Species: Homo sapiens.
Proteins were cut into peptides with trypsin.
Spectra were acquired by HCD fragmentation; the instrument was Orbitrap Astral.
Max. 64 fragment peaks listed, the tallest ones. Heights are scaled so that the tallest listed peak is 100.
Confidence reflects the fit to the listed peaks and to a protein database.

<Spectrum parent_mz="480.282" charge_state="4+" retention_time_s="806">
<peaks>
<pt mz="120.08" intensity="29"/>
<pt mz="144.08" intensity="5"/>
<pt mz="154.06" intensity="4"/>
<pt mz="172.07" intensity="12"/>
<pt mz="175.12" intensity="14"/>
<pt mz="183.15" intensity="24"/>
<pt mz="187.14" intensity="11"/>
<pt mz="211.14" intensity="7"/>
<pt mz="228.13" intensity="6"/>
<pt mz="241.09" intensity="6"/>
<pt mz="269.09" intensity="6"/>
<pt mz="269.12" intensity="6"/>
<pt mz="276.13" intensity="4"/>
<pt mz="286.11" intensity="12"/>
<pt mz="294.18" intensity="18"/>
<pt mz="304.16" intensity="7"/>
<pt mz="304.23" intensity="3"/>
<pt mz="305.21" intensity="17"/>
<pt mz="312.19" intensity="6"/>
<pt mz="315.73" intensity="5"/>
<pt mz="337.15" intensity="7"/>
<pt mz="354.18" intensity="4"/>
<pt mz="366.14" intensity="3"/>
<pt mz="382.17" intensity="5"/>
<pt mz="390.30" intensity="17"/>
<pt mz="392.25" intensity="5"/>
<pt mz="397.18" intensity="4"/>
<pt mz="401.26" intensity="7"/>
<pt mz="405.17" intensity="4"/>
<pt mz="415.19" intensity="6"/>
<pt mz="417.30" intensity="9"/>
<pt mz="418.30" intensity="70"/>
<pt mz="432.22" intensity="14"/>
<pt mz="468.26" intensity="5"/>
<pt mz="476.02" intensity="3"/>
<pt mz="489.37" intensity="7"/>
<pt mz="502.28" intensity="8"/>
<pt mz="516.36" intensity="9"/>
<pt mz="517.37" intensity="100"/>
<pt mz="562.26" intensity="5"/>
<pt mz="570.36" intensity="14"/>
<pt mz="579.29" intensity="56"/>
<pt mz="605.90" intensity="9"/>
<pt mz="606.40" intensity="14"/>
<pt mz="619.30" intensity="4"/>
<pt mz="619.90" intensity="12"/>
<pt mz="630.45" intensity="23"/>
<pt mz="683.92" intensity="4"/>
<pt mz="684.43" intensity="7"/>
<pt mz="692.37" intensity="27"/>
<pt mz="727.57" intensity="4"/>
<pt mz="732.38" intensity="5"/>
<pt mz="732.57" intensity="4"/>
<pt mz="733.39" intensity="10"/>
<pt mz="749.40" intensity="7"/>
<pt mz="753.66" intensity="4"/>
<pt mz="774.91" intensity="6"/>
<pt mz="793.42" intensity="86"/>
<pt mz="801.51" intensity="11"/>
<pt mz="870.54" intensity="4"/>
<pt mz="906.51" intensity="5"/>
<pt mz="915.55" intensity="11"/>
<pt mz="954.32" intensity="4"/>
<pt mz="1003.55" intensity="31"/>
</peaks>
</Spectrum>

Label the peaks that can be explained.
175.12 -> y1 +R, 304.16 -> y2 +E, 432.22 -> y3 +Q, 579.29 -> y4 +F, 692.37 -> y5 +I, 793.42 -> y6 +T, 906.51 -> y7 +I, 1003.55 -> y8 +P, 502.28 -> y8^2+, 418.30 -> b1 +[+304.2071]-L, 517.37 -> b2 +V, 630.45 -> b3 +I, 801.51 -> b5 +NG, 915.55 -> b6 +N, 415.19 -> y3-NH3, 562.26 -> y4-NH3, 390.30 -> a1, 489.37 -> a2, 476.02 -> prec-NH3^4+, 144.08 -> NG-CO internal, 172.07 -> NG internal, 183.15 -> PI-CO internal, 211.14 -> PI internal, 228.13 -> IN internal, 269.12 -> GNP internal, 276.13 -> FQ internal, 286.11 -> NGN internal, 294.18 -> PIT-H2O internal, 312.19 -> PIT internal, 405.17 -> FQE internal, 120.08 -> immonium F, 305.21 -> cleaved tag

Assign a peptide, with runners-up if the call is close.
[+304.2071]-LVINGNPITIFQER
ID confidence: 0.99
Also possible: none

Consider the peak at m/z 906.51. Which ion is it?
m/z 906.51 is assigned as y7, that is, the last 7 residues (ITIFQER), charge 1+.